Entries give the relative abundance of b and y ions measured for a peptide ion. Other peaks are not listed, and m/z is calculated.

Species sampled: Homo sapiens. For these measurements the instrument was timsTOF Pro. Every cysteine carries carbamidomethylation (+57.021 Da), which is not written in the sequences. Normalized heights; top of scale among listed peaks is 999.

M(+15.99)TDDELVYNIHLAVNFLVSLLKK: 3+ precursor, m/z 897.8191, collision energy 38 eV
1273.172: 89 b22++
1272.707: 156 y22++
1231.777: 98 y11
1222.183: 348 y21++
1164.670: 64 y20++
1160.740: 229 y10
1107.156: 247 y19++
1061.672: 422 y9
1052.525: 358 b18++
1042.635: 324 y18++
1002.990: 202 b17++
986.093: 373 y17++
947.629: 202 y8
946.448: 174 b16++
936.559: 284 y16++
855.027: 443 y15++
820.339: 360 b7
815.893: 538 b14++
800.560: 507 y7
766.359: 336 b13++
741.464: 312 y13++
730.840: 394 b12++
721.271: 116 b6
687.476: 290 y6
674.298: 516 b11++
672.934: 64 y12++
616.392: 266 y11++
608.187: 550 b5
588.408: 409 y5
501.376: 223 y4
479.144: 269 b4
388.292: 254 y3
364.117: 999 b3
275.208: 287 y2
249.090: 241 b2

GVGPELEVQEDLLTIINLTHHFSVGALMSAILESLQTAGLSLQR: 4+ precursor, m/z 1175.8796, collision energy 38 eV
1528.869: 191 y14
1321.695: 157 b24++
1302.701: 180 y12
1228.645: 210 b22++
1173.659: 172 y11
1086.627: 214 y10
973.543: 38 y9
845.484: 501 y8
764.938: 398 y14++
744.436: 735 y7
682.341: 42 b7
673.399: 498 y6
616.378: 241 y5
587.333: 444 y11++
553.298: 348 b6
503.294: 999 y4
416.262: 390 y3
303.178: 280 y2

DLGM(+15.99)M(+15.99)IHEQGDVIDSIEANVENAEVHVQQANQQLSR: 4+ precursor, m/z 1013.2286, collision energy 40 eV
1471.656: 174 b13
1290.126: 421 y23++
1232.612: 668 y22++
1189.096: 547 y21++
1132.554: 589 y20++
1087.455: 184 b9
1072.549: 505 y9
1068.033: 673 y19++
1032.515: 683 y18++
993.943: 447 b18++
975.493: 720 y17++
959.396: 673 b8
958.424: 579 b17++
925.959: 589 y16++
861.438: 999 y15++
837.361: 326 b15++
793.845: 536 b14++
768.898: 321 y13++
745.395: 326 y6
736.331: 536 b13++
679.789: 541 b12++
631.352: 294 y5
630.255: 558 b11++
262.151: 363 y2

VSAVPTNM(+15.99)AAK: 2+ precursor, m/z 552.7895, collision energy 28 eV
1005.503: 495 y10
918.471: 454 y9
847.434: 818 y8
748.366: 892 y7
651.313: 685 y6
550.265: 537 y5
357.213: 999 b4
289.187: 595 y3
258.145: 751 b3

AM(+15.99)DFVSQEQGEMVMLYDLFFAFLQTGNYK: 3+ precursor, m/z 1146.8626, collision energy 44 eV
970.499: 663 y8
823.431: 903 y7
710.347: 999 y6
582.288: 400 y5
580.244: 583 b5

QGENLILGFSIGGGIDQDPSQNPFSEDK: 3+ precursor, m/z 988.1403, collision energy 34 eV
1506.634: 486 y13
1097.998: 789 y21++
1059.547: 815 b10
995.953: 855 y19++
972.515: 999 b9
952.437: 973 y18++
722.336: 526 y6
655.341: 710 b6
574.765: 592 y10++
478.214: 539 y4

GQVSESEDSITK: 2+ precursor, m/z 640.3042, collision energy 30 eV
1094.521: 255 y10
995.453: 64 y9
908.421: 354 y8
779.378: 893 y7
692.346: 999 y6
563.304: 829 y5
501.230: 503 b5
448.277: 376 y4
372.188: 496 b4
361.245: 531 y3
285.156: 666 b3
248.160: 737 y2